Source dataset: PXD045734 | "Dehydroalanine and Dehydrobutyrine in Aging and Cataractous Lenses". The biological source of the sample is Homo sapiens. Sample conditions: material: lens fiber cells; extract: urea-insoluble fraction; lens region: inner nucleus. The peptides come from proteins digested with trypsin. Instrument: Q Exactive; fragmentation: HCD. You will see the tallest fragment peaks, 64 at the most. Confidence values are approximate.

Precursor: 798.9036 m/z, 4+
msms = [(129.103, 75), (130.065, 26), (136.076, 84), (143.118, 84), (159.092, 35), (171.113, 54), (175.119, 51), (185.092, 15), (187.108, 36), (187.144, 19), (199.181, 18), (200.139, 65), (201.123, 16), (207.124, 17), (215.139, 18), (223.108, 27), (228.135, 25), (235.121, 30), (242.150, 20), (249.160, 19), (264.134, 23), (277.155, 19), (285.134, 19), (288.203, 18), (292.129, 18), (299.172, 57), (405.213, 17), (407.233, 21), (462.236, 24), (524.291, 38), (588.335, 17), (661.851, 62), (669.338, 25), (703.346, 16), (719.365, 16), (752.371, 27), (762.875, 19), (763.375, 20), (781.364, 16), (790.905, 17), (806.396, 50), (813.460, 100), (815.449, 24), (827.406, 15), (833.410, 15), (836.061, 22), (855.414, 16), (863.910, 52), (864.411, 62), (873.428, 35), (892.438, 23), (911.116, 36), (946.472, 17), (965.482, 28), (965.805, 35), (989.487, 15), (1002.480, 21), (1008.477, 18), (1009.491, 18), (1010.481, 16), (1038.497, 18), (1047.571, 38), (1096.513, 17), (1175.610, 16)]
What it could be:
1) GLQYLLEK(cm)GDYKDSSDFGAPHPQVQSVR [0.35]
2) GLQYLLEKGDYK(cm)DSSDFGAPHPQVQSVR [0.35]
The peaks do not settle the modification site.
Measured neutral mass: 3191.585 Da
Annotated peaks for the first candidate:
Imm-Y: 136.08
a2+: 143.12
b2+: 171.11
y1+: 175.12
SV internal: 187.11
QV-CO internal: 200.14
PH-CO internal: 207.12
QV internal: 228.14
PH internal: 235.12
LQ internal: 242.15
YL-CO internal: 249.16
QY-CO internal: 264.13
YL internal: 277.16
QY internal: 292.13
b3+: 299.17
LQY internal: 405.21
y7++: 407.23
b4+: 462.24
y9++: 524.29
y12++: 661.85
y13++: 719.37
y14++: 762.88
y14++ M+1: 763.38
y15++: 806.40
y7+: 813.46
y16++: 863.91
y16++ M+1: 864.41
y23+++: 873.43
y24+++: 911.12
y25+++: 965.48
y9+: 1047.57
b10+: 1175.61